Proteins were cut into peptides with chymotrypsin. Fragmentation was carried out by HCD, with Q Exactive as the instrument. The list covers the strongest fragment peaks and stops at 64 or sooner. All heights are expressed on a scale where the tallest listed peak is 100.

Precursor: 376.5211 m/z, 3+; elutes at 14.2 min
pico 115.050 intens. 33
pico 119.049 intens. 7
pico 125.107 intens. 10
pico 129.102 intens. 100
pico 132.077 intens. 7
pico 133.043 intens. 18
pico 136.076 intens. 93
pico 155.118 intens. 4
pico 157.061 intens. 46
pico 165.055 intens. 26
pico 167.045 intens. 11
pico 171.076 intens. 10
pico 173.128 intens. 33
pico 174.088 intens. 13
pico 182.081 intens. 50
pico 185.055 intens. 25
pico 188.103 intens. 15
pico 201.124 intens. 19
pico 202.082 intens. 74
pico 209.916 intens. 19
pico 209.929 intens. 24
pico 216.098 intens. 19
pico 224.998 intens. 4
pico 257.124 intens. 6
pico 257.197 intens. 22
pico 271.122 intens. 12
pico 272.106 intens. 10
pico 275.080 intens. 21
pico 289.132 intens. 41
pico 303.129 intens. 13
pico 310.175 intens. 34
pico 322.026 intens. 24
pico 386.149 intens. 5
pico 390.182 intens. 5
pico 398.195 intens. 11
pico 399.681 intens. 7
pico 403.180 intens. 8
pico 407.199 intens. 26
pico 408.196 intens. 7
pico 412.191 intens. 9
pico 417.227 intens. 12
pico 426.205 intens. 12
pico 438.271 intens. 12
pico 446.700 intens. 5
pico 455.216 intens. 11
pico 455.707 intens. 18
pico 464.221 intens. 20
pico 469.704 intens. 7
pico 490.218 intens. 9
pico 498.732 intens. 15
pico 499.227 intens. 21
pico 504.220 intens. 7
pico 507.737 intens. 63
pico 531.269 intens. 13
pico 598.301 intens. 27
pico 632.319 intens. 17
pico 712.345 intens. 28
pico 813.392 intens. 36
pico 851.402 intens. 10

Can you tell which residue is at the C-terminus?
Y, that is, tyrosine.

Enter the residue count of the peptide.
9 amino acid residues.

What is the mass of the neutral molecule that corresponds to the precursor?
Subtract 1.00728 from the m/z and multiply the result by 3: 1126.541 Da.

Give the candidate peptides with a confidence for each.
LSNTNC(+57.02)KKY
ID confidence: 0.99
Close rivals: -

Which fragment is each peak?
182.081 y1
310.175 y2
438.271 y3
598.301 y4
712.345 y5
813.392 y6
407.199 y6²⁺
464.221 y7²⁺
507.737 y8²⁺
201.124 b2
398.195 y6-H2O²⁺
455.216 y7-H2O²⁺
455.707 y7-NH3²⁺
498.732 y8-H2O²⁺
499.227 y8-NH3²⁺
173.128 a2
174.088 int SN-CO
188.103 int NT-CO
202.082 int SN
216.098 int NT
257.197 int KK
275.080 int NC(+57.02)
289.132 int C(+57.02)K
303.129 int SNT
417.227 int C(+57.02)KK
504.220 int TNC(+57.02)K
531.269 int NC(+57.02)KK
133.043 Imm-C(cam)
136.076 Imm-Y

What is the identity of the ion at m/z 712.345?
The ion observed at m/z 712.345 is y5. It represents the last 5 residues (NCKKY), charge 1+.